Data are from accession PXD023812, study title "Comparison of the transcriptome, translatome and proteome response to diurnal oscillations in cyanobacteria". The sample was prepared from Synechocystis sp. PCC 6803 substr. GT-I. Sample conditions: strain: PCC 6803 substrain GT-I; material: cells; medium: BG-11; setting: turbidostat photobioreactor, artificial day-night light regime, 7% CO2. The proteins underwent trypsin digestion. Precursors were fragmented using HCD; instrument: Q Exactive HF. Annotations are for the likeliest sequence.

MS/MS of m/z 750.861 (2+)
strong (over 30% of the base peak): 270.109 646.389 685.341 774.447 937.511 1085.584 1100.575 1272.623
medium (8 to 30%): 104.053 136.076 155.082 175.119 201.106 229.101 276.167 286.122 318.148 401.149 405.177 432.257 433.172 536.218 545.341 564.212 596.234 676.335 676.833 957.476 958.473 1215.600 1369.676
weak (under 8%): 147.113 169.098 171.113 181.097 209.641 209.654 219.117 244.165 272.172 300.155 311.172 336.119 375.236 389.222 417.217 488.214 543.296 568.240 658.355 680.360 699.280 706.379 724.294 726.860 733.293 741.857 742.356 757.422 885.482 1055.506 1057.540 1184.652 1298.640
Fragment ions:
y1 +R: 175.119
y2 +T: 276.167
y3 +V: 375.236
y4 +G: 432.257
y5 +L: 545.341
y6 +T: 646.389
y7 +Q: 774.447
y8 +Y: 937.511
y9 +Y: 1100.575
y10 +D: 1215.600
y11 +G: 1272.623
y12 +P: 1369.676
y12(2+): 685.341
b2 +MP: 229.101
b3 +G: 286.122
b4 +D: 401.149
b5 +Y: 564.212
y7-NH3: 757.422
y12-H2O(2+): 676.335
y12-NH3(2+): 676.833
a2: 201.106
a5: 536.218
p-H2O(2+): 741.857
int. PG: 155.082
int. PGD: 270.109
int. GDY: 336.119
int. PGDY: 433.172
int. PGDYY: 596.234
int. PGDYYQ: 724.294
immonium M: 104.053
immonium Y: 136.076
p-H2O(2+) 13C: 742.356
Best hit: MPGDYYQTLGVTR (very high)
PTMs: none | Elemental formula: C66H101N17O21S | Explained intensity: 76% | Cleavages seen: 12 of 12 | From protein: Chaperone protein DnaJ 1 (dnaJ1, Q55505) | Position in protein: 1-13 | Precursor neutral mass: 1499.707 Da | Order not fixed by the main ion series: none
Another precursor seems to contribute: VAM[Oxidation]VPNTIVEDAVK (2+), giving y1 147.113, b2 171.113, b3 318.148, b4 417.217, y10 1085.584, y11 1184.652